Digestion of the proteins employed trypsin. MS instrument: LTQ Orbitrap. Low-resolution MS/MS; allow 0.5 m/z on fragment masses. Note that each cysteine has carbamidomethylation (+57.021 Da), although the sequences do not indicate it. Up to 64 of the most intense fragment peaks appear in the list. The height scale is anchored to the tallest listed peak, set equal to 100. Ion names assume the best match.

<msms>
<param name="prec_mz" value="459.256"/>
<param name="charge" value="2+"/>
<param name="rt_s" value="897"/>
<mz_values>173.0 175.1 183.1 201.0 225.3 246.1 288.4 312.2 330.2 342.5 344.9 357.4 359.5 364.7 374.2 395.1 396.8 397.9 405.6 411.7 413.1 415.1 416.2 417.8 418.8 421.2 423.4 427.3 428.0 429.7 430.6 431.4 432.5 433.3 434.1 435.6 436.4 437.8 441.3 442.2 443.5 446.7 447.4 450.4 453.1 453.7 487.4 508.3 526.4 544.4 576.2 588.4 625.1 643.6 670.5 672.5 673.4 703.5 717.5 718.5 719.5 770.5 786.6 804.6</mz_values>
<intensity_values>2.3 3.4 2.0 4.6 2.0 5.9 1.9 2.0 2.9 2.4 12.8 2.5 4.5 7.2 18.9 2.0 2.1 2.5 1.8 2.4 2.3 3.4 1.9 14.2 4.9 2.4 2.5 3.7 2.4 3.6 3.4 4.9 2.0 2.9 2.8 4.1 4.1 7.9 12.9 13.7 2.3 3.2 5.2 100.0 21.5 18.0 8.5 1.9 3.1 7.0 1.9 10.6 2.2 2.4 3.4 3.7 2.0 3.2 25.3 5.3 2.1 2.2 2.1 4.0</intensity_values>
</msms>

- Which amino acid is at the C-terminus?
  Arginine (R)

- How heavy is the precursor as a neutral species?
  916.497 Da = 2 × (m/z − 1.00728).

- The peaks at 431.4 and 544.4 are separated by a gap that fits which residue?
  Spacing 113.0 -> leucine or isoleucine (L/I), residue mass 113.1.

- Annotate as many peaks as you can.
  175.1,y(1)
246.1,y(2)
374.2,y(3)
487.4,y(4)
588.4,y(5)
717.5,y(6)
804.6,y(7)
330.2,b(3)
431.4,b(4)
544.4,b(5)
672.5,b(6)
357.4,y(3)-NH3
786.6,y(7)-H2O
183.1,b(2)-H2O
526.4,b(5)-H2O
450.4,prec-H2O++
432.5,b(4) isotope
673.4,b(6) isotope
718.5,y(6) isotope

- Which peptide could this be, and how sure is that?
  LSETIQAR (0.99)

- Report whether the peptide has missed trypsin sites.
  None were missed.

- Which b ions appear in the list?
  b3, b4, b5 and b6.

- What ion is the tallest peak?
  m/z 450.4 is assigned as prec-H2O++, that is, the whole peptide after loss of water.

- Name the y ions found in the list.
  y1, y2, y3, y4, y5, y6 and y7.